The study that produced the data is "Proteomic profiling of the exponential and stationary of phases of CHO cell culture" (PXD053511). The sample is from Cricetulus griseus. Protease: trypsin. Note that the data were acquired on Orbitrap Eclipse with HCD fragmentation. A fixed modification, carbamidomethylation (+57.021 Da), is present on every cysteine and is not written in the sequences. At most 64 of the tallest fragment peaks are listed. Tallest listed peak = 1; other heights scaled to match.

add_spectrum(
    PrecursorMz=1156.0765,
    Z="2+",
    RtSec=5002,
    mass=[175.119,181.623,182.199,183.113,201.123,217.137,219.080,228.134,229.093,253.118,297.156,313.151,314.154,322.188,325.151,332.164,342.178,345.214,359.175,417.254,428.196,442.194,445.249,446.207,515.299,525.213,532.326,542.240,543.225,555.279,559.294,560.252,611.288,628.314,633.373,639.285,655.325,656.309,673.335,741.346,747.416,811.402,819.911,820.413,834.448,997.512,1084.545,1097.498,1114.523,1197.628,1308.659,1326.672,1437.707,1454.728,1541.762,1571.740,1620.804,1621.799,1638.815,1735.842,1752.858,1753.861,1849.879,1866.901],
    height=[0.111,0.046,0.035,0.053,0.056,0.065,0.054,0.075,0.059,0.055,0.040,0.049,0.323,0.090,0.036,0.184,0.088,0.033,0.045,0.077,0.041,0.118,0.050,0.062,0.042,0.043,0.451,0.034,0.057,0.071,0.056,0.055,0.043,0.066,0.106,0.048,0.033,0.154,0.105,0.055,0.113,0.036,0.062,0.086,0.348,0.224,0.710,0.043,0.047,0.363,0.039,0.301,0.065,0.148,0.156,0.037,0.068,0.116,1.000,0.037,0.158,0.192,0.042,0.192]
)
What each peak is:
m/z 1638.815: y(14)
m/z 1084.545: y(9)
m/z 532.326: y(4)
m/z 1197.628: y(10)
m/z 834.448: y(7)
m/z 314.154: b(3)-18
m/z 1326.672: y(11)
m/z 997.512: y(8)
m/z 1866.901: y(16)
m/z 1753.861: y(15) isotope
m/z 332.164: b(3)
m/z 1752.858: y(15)
m/z 1541.762: y(13)
m/z 656.309: b(6)-17
m/z 1454.728: y(12)
m/z 442.194: internal-PSQE
m/z 1621.799: y(14)-17
m/z 747.416: y(6)
m/z 175.119: y(1)
m/z 633.373: y(5)
m/z 673.335: b(6)
m/z 322.188: y(2)
m/z 342.178: internal-INN
m/z 820.413: y(14)^2 isotope
m/z 417.254: a(4)
m/z 228.134: internal-IN
m/z 555.279: internal-PSQEI
m/z 1620.804: y(14)-18
m/z 1437.707: y(12)-17
m/z 446.207: internal-SMIN
m/z 819.911: y(14)^2
m/z 229.093: internal-NN
m/z 559.294: b(5)
m/z 201.123: b(2)
m/z 219.080: internal-SM
m/z 183.113: b(2)-18
m/z 445.249: b(4)
m/z 313.151: internal-PSQ
m/z 1114.523: b(10)
m/z 359.175: internal-MIN
m/z 1097.498: b(10)-17
m/z 1849.879: y(16)-17
m/z 515.299: y(4)-17
m/z 1308.659: y(11)-18
m/z 1735.842: y(15)-17
m/z 811.402: y(14)-17^2
m/z 655.325: b(6)-18
Assignment: ISMINNPSQEISYSNTPIFR (99%)
Monoisotopic mass: 2310.1314 Da
Precursor mass error: +3.0 ppm
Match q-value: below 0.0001
Order not shown by the fragments: I1-S2, P17-I18